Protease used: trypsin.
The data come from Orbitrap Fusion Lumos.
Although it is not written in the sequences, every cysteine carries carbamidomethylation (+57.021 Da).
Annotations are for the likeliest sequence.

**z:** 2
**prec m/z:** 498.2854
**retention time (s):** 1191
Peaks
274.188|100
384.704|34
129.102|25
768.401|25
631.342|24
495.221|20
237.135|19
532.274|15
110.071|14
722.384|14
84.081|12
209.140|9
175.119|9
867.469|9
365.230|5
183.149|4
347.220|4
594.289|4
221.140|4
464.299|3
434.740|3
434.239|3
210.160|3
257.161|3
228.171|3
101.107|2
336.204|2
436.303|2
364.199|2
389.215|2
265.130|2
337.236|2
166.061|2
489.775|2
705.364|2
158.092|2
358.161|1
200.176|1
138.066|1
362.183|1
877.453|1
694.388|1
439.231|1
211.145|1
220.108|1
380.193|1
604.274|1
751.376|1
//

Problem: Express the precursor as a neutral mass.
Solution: By the relation M = (m/z − 1.00728) × 2, M is 994.556 Da.

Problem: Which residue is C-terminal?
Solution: R, arginine.

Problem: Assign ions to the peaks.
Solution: 84.081 is imm K-NH3; 101.107 is a1; 158.092 is y1-NH3; 175.119 is y1; 257.161 is y2-NH3; 274.188 is y2; 389.215 is y3; 434.239 is y7 2+; 434.740 is y7 2+ iso1; 489.775 is precursor-NH3 2+; 694.388 is a6; 705.364 is b6-NH3; 722.384 is b6; 867.469 is y7

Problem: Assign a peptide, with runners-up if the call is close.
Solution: {"KAFFIDVR": 0.98}